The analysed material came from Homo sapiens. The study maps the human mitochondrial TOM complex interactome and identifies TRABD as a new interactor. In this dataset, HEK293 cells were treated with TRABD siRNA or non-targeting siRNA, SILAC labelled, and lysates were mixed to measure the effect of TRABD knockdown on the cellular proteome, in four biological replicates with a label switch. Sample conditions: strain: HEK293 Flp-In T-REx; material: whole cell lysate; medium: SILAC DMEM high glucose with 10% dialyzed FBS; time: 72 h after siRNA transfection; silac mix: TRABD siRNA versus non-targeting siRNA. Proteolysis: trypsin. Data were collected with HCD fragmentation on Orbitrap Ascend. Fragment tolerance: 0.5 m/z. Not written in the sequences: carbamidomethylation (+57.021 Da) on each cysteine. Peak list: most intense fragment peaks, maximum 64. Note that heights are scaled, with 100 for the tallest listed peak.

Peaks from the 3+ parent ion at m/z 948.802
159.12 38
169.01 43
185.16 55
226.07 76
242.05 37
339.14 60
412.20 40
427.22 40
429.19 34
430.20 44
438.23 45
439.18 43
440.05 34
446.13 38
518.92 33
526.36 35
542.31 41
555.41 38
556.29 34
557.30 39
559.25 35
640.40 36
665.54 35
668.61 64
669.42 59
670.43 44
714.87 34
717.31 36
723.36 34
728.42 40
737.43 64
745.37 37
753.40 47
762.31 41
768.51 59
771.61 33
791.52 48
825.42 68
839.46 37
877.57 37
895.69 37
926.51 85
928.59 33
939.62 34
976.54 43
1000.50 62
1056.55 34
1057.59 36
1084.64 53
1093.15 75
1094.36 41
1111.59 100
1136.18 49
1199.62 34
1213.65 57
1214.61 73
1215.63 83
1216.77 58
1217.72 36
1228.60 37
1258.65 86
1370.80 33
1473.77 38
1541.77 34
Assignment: SGPFGQLFR(+10)PDNFIFGQTGAGNNWAK(+8) [99%]
Modifications: a heavy SILAC label on R9 and a heavy SILAC label on K26
Molecular formula: C118[13C]12H184N30[15N]6O36
Monoisotopic mass: 2843.3899 Da
Share of listed intensity explained: 29%
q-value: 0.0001
Taxon: Homo sapiens
Measured neutral mass: 2843.384 Da
Ions assigned: imm. W at 159.12; y2 at 226.07; y3 at 412.20; y4 at 526.36; y5 at 640.40; b13++ at 737.43; y7 at 768.51; y8 at 825.42; y9 at 926.51; b9 at 1000.50; y11 at 1111.59; y20++ at 1136.18; y22++ at 1228.60; y12 at 1258.65; b13 at 1473.77